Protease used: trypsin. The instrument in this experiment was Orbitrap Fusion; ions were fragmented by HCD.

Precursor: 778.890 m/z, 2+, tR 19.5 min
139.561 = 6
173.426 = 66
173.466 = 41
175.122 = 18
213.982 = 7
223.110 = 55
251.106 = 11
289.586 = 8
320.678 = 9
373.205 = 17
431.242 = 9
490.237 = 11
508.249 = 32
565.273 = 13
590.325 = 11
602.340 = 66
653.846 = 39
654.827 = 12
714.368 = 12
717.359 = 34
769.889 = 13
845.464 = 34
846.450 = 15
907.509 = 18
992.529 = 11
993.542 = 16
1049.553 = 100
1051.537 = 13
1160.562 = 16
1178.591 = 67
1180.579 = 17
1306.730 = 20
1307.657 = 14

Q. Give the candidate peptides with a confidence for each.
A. SYKEGFKDGEQLR - 99%

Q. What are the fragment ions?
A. y9 = 1049.553; y10 = 1178.591; y5 = 602.340; a2 = 223.110; y11++ = 653.846; y6 = 717.359; y7 = 845.464; b4 = 508.249; y1 = 175.122; b5 = 565.273; p-H2O++ = 769.889; b4-H2O = 490.237; b2 = 251.106; y8 = 992.529

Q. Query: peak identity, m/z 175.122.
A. The m/z 175.122 peak is y1, meaning the last residue (R), charge 1+.

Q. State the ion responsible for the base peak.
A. m/z 1049.553 is labelled y9, which refers to the last 9 residues (GFKDGEQLR), charge 1+.